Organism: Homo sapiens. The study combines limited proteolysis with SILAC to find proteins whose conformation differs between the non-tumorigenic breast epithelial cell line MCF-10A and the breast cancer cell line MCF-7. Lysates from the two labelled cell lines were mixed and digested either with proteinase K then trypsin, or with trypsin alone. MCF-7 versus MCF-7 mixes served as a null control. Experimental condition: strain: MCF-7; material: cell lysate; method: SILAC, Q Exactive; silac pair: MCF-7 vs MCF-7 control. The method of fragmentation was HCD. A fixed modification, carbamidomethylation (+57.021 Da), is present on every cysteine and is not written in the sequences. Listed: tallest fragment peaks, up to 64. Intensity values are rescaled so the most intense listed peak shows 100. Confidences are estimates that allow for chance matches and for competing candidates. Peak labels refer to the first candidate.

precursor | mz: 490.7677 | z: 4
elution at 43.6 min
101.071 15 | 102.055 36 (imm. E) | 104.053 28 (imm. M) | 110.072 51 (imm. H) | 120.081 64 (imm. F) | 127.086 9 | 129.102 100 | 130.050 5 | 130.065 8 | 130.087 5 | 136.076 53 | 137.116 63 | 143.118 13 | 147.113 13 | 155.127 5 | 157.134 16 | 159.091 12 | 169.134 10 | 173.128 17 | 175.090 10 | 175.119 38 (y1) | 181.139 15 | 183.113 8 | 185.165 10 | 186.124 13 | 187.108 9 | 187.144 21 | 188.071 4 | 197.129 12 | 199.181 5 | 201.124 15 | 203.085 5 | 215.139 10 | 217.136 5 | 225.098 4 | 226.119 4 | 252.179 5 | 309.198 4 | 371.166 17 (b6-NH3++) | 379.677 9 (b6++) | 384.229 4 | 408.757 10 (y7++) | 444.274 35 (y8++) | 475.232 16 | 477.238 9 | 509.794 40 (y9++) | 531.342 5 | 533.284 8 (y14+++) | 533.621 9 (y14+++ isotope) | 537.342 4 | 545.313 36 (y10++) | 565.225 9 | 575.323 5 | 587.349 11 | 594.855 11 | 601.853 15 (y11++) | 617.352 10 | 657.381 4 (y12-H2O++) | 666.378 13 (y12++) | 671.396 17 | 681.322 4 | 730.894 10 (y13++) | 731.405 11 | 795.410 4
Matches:
1. KFSHEEIAMATVTALRR [very strong]
Theoretical neutral mass: 1959.0360 Da
Backbone bonds with an ion: 9 of 16
Species: Homo sapiens